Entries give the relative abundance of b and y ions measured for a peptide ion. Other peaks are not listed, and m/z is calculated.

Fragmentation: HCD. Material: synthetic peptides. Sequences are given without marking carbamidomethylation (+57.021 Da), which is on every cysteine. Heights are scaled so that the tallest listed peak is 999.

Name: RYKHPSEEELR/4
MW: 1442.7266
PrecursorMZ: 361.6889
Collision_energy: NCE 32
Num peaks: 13
175.1190 779 y1
257.1416 20 b6+++
288.2030 999 y2
293.1664 80 b4++
320.1717 110 b2
341.6928 110 b5++
385.2088 200 b6++
417.2456 410 y3
448.2667 160 b3
449.7301 200 b7++
514.2514 90 b8++
546.2882 70 y4
585.3256 410 b4

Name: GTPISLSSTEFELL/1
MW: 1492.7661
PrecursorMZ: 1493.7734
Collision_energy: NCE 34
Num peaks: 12
132.1019 151 y1
159.0764 151 b2
245.1860 454 y2
256.1292 757 b3
369.2133 575 b4
456.2453 999 b5
569.3293 469 b6
650.3396 651 y5
656.3614 545 b7
743.3934 227 b8
973.4836 182 b10
1120.5521 242 b11

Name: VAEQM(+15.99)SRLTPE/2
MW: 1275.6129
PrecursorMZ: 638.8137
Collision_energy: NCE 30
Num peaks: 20
148.0604 40 y1
171.1128 150 b2
245.1132 999 y2
300.1554 40 b3
346.1609 70 y3
409.6949 50 b7++
428.2140 10 b4
466.2369 40 b8++
489.2397 30 y8++
516.7607 40 b9++
565.2872 10 b10++
615.3461 20 y5
702.3781 90 y6
818.3825 40 b7
849.4135 90 y7
931.4666 40 b8
977.4720 70 y8
1032.5143 310 b9
1106.5146 60 y9
1177.5518 30 y10

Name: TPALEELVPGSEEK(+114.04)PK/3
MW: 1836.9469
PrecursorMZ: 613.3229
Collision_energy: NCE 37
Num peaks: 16
147.1128 60 y1
199.1077 100 b2
244.1656 380 y2
270.1448 290 b3
383.2289 270 b4
486.3035 330 y3
493.2511 959 y8++
512.2715 340 b5
615.3461 220 y4
641.3141 999 b6
754.3981 420 b7
831.4207 370 y6
853.4666 50 b8
888.4421 879 y7
985.4949 879 y8
1084.5634 10 y9

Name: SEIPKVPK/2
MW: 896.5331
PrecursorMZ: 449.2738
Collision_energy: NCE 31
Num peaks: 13
147.1128 90 y1
217.0819 999 b2
244.1656 480 y2
284.6945 100 y5++
330.1660 60 b3
341.2365 110 y6++
343.2340 120 y3
405.7578 10 y7++
471.3289 40 y4
568.3817 949 y5
654.3821 80 b6
681.4658 200 y6
810.5084 20 y7

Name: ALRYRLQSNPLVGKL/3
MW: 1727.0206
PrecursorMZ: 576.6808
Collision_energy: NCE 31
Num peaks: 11
132.1019 50 y1
260.1969 110 y2
317.2183 150 y3
416.2867 40 y4
551.8094 400 b9++
600.3358 50 b10++
626.4236 20 y6
656.8779 629 b11++
706.4120 999 b12++
734.9228 739 b13++
798.9703 120 b14++

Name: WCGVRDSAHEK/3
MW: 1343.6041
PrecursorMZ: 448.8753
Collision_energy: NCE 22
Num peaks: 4
347.1172 115 b2
499.7543 807 y9++
579.7697 999 y10++
599.7565 77 b10++

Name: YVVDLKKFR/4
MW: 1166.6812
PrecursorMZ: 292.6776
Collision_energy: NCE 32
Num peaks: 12
175.1190 390 y1
231.1586 40 y5+++
263.1390 50 b2
289.6923 190 y4++
322.1874 470 y2
346.2343 190 y5++
403.7478 140 y6++
450.2823 999 y3
453.2820 40 y7++
578.3773 500 y4
691.4614 120 y5
806.4883 100 y6

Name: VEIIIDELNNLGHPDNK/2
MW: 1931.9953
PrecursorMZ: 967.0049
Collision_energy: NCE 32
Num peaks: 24
147.1128 10 y1
229.1183 819 b2
261.1557 220 y2
342.2024 999 b3
376.1827 70 y3
455.2864 360 b4
473.2354 649 y4
568.3705 50 b5
610.2944 90 y5
667.3158 210 y6
683.3974 40 b6
739.8654 70 y13++
780.3999 80 y7
796.4073 90 y14++
812.4400 80 b7
894.4428 130 y8
1008.4857 210 y9
1121.5698 160 y10
1250.6124 130 y11
1266.6940 50 b11
1365.6393 310 y12
1460.7744 70 b13
1478.7234 200 y13
1591.8075 30 y14

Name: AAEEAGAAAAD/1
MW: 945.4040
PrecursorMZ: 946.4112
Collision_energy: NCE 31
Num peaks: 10
143.0815 120 b2
205.0819 90 y2
272.1241 220 b3
276.1190 100 y3
401.1667 350 b4
472.2038 290 b5
529.2253 549 b6
600.2624 999 b7
671.2995 939 b8
742.3366 430 b9

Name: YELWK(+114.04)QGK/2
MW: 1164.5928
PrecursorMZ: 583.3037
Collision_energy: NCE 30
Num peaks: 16
147.1128 80 y1
204.1343 130 y2
293.1132 999 b2
332.1928 220 y3
380.7086 50 y5++
406.1973 150 b3
437.2507 210 y6++
501.7720 20 y7++
574.3307 569 y4
592.2766 40 b4
760.4100 699 y5
834.4145 40 b5
873.4941 909 y6
962.4730 30 b6
1002.5367 200 y7
1019.4945 10 b7

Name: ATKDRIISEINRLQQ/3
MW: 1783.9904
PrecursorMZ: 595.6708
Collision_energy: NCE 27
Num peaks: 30
147.0764 549 y1
173.0921 250 b2
275.1350 83 y2
286.6612 83 b5++
343.2032 166 b6++
386.2272 100 y6++
388.2191 33 y3
399.7452 316 b7++
416.2140 33 b4
443.2613 100 b8++
507.7826 383 b9++
544.3202 83 y4
564.3246 183 b10++
572.3151 300 b5
621.3461 33 b11++
658.3631 666 y5
685.3992 250 b6
699.3966 216 b12++
742.9126 516 y12++
755.9387 300 b13++
771.4471 350 y6
798.4832 250 b7
806.9601 999 y13++
819.9680 982 b14++
857.4839 117 y14++
885.5153 33 b8
900.4897 133 y7
987.5218 433 y8
1014.5579 183 b9
1100.6058 33 y9

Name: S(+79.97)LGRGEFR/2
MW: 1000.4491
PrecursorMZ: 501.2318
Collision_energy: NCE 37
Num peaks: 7
175.1190 649 y1
322.1874 999 y2
332.6799 70 y5++
361.1906 200 y6++
417.7327 989 y7++
451.2299 30 y3
508.2514 380 y4